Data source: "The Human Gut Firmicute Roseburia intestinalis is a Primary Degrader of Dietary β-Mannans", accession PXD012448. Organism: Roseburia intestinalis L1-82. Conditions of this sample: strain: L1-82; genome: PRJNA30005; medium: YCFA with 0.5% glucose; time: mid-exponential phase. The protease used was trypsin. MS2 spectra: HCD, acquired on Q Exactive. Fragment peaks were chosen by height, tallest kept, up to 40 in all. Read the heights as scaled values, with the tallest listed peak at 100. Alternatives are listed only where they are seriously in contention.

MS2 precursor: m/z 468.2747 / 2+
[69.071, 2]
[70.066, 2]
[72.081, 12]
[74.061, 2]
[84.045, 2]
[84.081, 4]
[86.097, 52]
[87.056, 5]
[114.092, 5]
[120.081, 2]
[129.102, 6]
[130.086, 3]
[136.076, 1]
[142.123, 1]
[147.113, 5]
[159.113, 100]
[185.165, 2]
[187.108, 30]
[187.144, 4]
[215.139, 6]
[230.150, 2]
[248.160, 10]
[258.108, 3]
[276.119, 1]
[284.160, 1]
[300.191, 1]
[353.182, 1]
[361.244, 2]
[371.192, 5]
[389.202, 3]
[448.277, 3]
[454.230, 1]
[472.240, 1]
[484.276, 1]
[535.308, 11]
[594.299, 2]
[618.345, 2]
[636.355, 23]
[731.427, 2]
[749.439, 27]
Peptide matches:
1) SVITSSLTK (0.99)
Molecular formula: C40H74N10O15; Precursor mass error: +1.4 ppm; Explained intensity: 90%; Backbone bonds with an ion: 7 of 8; Species: Roseburia intestinalis; Precursor neutral mass: 934.535 Da; Order taken from the database: S1-V2
Ion assignments: 159.113 a2+; 86.097 L/I immonium; 187.108 b2+; 749.439 y7+; 636.355 y6+; 72.081 V immonium; 535.308 y5+; 248.160 y2+; 129.102 y1-H2O+; 215.139 int. IT; 147.113 y1+; 84.081 K-NH3 immonium; 187.144 int. IT-CO; 389.202 int. ITSS; 448.277 y4+; 130.086 y1-NH3+; 258.108 int. TSS-H2O; 731.427 y7-H2O+; 361.244 y3+; 230.150 y2-H2O+; 618.345 y6-H2O+; 74.061 T immonium; 276.119 int. TSS; 300.191 b3+